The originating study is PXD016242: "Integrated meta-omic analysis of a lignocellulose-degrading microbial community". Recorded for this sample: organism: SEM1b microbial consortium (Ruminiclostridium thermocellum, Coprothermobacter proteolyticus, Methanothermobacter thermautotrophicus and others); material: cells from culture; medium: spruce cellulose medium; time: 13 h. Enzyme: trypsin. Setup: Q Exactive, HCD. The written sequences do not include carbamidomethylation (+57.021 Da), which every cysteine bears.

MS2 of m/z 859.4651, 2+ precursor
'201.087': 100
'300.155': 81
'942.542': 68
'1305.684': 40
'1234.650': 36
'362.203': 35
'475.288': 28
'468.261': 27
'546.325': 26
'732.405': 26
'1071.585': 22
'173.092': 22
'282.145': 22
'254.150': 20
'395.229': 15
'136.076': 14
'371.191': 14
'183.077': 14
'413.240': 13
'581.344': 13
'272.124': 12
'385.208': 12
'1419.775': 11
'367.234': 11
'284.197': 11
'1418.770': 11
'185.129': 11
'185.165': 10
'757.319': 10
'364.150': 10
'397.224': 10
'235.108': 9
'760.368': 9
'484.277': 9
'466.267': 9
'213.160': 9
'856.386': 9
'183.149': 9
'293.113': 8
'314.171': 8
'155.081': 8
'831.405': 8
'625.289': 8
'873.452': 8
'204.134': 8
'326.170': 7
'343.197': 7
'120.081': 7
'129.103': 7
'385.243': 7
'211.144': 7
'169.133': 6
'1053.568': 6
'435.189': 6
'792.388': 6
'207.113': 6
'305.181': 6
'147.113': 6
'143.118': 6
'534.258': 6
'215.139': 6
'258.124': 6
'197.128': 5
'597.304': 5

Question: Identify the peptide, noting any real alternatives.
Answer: EAVIAYEPIWAIGTGK, high, 99%

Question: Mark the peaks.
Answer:
y(1)+ 147.11
y(2)+ 204.13
y(3)+ 305.18
y(4)+ 362.20
y(5)+ 475.29
y(6)+ 546.33
y(7)+ 732.41
y(9)+ 942.54
y(10)+ 1071.59
y(11)+ 1234.65
y(12)+ 1305.68
y(13)+ 1418.77
b(2)+ 201.09
b(3)+ 300.16
b(4)+ 413.24
b(5)+ 484.28
y(1)-H2O+ 129.10
y(10)-H2O+ 1053.57
b(2)-H2O+ 183.08
b(3)-H2O+ 282.15
b(4)-H2O+ 395.23
b(5)-H2O+ 466.27
a(2)+ 173.09
a(4)+ 385.24
int(PI-CO) 183.15
int(IA) 185.13
int(VI-CO) 185.17
int(AY-CO) 207.11
int(PI) 211.14
int(VI) 213.16
int(AY) 235.11
int(WA) 258.12
int(AVI) 284.20
int(YE) 293.11
int(AIGT) 343.20
int(AYE) 364.15
int(PIW) 397.22
int(PIWA) 468.26
int(PIWAI) 581.34
Y immonium 136.08
y(13)+ 13C 1419.78

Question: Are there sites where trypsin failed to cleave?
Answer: Missed sites: 0.

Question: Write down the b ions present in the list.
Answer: b2, b3, b4 and b5.